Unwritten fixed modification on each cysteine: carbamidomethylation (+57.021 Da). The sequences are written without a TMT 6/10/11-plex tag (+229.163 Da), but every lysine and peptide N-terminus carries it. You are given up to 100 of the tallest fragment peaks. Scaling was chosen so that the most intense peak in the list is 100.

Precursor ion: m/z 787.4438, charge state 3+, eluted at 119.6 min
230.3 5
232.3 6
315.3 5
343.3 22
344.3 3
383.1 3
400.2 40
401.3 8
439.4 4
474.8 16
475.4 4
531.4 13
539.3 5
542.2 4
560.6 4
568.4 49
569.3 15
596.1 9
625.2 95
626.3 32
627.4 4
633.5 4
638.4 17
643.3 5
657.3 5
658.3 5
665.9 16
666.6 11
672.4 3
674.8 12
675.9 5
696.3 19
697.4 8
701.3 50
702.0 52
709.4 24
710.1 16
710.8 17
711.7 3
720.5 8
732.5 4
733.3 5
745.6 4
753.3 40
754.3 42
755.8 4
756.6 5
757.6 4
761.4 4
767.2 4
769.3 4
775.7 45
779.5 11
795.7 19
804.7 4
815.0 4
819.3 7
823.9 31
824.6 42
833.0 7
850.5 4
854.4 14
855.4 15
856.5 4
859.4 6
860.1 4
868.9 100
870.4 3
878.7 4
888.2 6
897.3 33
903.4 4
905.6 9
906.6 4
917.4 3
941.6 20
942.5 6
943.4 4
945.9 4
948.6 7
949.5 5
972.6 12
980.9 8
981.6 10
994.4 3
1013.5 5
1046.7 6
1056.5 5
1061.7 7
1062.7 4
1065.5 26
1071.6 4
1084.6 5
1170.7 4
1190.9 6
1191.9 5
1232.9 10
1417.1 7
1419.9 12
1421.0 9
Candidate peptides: {"LPVVAPAALEGTASTGAGPAPAGR": "very high"}
PTMs: only the fixed ones
Formula: C101[13C]4H175N28[15N]O32
Monoisotopic mass: 2359.3062 Da
Precursor error: +1.4 ppm
Matched intensity: 66%
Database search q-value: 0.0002
Protein match: Serine/threonine-protein kinase Chk2 (PAPYR_4297, A0ABQ8UQF8)
Location: 631-654
Taxon: Paratrimastix pyriformis
Measured neutral mass: 2359.310 Da
Residues whose order the peaks leave open: P2-V3, P6-A8, G11-T12, P19-A20, P21-A22, G23-R24
Annotation:
400.2 → y4
568.4 → y6
625.2 → y7
696.3 → y8
753.3 → y9
854.4 → y10
941.6 → y11
1170.7 → y14
343.3 → b1
539.3 → b3
638.4 → b4
709.4 → b5
948.6 → b8
474.8 → b8²⁺
1061.7 → b9
531.4 → b9²⁺
1190.9 → b10
596.1 → b10²⁺
674.8 → b12²⁺
1419.9 → b13
710.8 → b13²⁺
754.3 → b14²⁺
833.0 → b16²⁺
868.9 → b17²⁺
897.3 → b18²⁺
980.9 → b20²⁺
1065.5 → b22²⁺
665.9 → b12-H2O²⁺
701.3 → b13-H2O²⁺
795.7 → b15-H2O²⁺
823.9 → b16-H2O²⁺
315.3 → a1
401.3 → y4 M+1
569.3 → y6 M+1
626.3 → y7 M+1
697.4 → y8 M+1
942.5 → y11 M+1
949.5 → b8 M+1
1062.7 → b9 M+1
1191.9 → b10 M+1
1421.0 → b13 M+1

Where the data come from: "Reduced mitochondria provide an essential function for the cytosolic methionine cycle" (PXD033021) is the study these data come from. The sample originates from Paratrimastix pyriformis. Experimental condition: material: cells; tmt channels: differential centrifugation subcellular fractions (LOPIT). Peptides were generated by digestion with trypsin. Data were collected with CID fragmentation on Orbitrap Fusion. Low-resolution MS/MS; allow 0.5 m/z on fragment masses.